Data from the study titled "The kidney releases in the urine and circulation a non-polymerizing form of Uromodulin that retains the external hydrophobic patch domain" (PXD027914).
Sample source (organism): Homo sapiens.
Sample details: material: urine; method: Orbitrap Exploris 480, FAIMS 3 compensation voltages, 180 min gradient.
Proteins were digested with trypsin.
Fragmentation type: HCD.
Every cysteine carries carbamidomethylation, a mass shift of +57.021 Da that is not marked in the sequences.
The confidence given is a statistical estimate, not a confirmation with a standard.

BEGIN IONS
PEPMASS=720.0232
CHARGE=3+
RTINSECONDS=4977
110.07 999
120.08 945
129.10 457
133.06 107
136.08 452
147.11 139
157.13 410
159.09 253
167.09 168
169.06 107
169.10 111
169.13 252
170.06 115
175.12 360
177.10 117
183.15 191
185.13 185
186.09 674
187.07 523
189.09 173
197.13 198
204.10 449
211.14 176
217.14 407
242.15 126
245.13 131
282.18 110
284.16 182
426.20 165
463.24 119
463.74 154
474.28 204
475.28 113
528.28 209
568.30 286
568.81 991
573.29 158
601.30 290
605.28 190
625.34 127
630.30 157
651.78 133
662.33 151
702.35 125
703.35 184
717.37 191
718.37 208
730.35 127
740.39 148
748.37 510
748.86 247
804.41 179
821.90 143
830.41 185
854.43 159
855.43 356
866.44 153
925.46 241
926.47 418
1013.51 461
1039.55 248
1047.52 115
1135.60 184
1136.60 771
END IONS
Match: IADSKDHVFPVNDGFQALQG [0.90]
Chemical formula: C96H144N26O31 | Precursor error: -0.6 ppm | Backbone bonds with an ion: 8 of 19 | Protein: Anthrax toxin receptor 1 (ANTXR1, Q9H6X2) | Residues: 191-210 | Species: Homo sapiens | Peptide ends: one end was not made by the enzyme | Residues the ladder does not order: I1-A2, D3-D6, H7-V8, P10-N12, D13-G14, Q16-L18, Q19-G20
Peak annotations: [(110.07, "Imm-H"), (120.08, "Imm-F"), (157.13, "a2"), (185.13, "b2"), (186.09, "y2-H2O"), (187.07, "y2-NH3"), (204.10, "y2"), (426.20, "internal PVND"), (630.30, "b6"), (662.33, "b12(2+)"), (703.35, "y7-NH3"), (748.37, "b14(2+)"), (821.90, "b15(2+)"), (866.44, "b8"), (1013.51, "b9")]